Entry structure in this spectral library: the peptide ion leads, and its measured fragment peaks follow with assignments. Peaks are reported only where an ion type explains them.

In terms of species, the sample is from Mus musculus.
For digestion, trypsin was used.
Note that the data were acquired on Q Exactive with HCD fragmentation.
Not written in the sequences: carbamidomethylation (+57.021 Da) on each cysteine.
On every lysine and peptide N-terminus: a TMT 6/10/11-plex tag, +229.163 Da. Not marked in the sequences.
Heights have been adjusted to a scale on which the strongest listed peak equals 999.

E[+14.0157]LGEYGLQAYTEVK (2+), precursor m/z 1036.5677
136.076	88	imm. Y
171.113	12	internal LG
230.170	999	intact tag
235.108	10	internal AY
299.171	11	internal GLQ
345.233	204	a1
373.228	535	b1
376.275	437	y1
458.317	73	a2
475.344	248	y2
486.312	178	b2
543.334	160	b3
604.387	105	y3
644.381	118	a4
672.376	263	b4
687.420	13	y4-H2O
705.434	132	y4
807.446	66	a5
835.439	111	b5
868.498	78	y5
892.460	220	b6
939.534	84	y6
977.546	29	a7
1005.549	82	b7
1028.064	42	prec-NH3^2+
1049.580	10	y7-H2O
1050.570	35	y7-NH3
1067.592	12	y7
1068.591	14	y7 isotope
1133.604	93	b8
1204.639	38	b9
1237.695	40	y9
1400.753	15	y10
1401.762	16	y10 isotope
1699.901	12	y13
Match probability: 90%